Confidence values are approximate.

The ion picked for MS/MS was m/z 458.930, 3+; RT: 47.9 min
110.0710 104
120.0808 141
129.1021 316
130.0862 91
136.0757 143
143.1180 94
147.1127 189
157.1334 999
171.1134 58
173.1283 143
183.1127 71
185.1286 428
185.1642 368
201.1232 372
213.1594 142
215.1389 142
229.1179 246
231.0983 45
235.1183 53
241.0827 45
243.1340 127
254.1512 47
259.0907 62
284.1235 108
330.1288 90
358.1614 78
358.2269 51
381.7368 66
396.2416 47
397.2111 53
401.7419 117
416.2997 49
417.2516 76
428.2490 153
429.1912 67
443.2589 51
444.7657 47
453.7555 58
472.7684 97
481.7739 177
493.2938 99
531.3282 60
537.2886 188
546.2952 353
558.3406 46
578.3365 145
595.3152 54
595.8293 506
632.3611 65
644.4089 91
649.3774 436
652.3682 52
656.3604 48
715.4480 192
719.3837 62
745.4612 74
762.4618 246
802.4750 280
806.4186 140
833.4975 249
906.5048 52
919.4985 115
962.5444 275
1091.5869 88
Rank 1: ALVEEALAQRFK
Confidence: 99%
Mods: none; Formula: C62H103N17O18; Bonds covered: 9 of 11; Protein match: MYG1 exonuclease (Myg1, Q9JK81); Neutral mass: 1373.768 Da; Order not fixed by the main ion series: Q9-F11
Fragment ions: 120.0808: immonium F | 129.1021: y1-H2O+ | 130.0862: y1-NH3+ | 147.1127: y1+ | 157.1334: a2+ | 185.1286: b2+ | 185.1642: LV-CO internal | 201.1232: VE-CO internal | 213.1594: LV internal | 229.1179: VE internal | 231.0983: EE-CO internal | 241.0827: EE-H2O internal | 259.0907: EE internal | 330.1288: EEA internal | 358.1614: VEE internal | 381.7368: y6++ | 417.2516: y7++ | 472.7684: y8-H2O++ | 481.7739: y8++ | 537.2886: y9-H2O++ | 546.2952: y9++ | 578.3365: y4+ | 595.8293: y10++ | 649.3774: y5+ | 652.3682: y11++ | 762.4618: y6+ | 833.4975: y7+ | 962.5444: y8+ | 1091.5869: y9+

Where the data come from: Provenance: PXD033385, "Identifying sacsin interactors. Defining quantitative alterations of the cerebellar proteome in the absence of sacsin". The study covers Homo sapiens and Mus musculus. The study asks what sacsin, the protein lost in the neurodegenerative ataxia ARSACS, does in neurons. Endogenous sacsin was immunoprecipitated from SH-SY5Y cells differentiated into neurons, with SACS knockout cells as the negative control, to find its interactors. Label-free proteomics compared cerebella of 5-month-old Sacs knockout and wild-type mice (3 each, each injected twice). Sample details: strain: C57BL/6; material: cerebellum; genotype: wild type; extract: whole tissue lysate (8 M urea); method: Orbitrap Exploris 480. The peptides come from proteins digested with trypsin. Peptide fragmentation: HCD.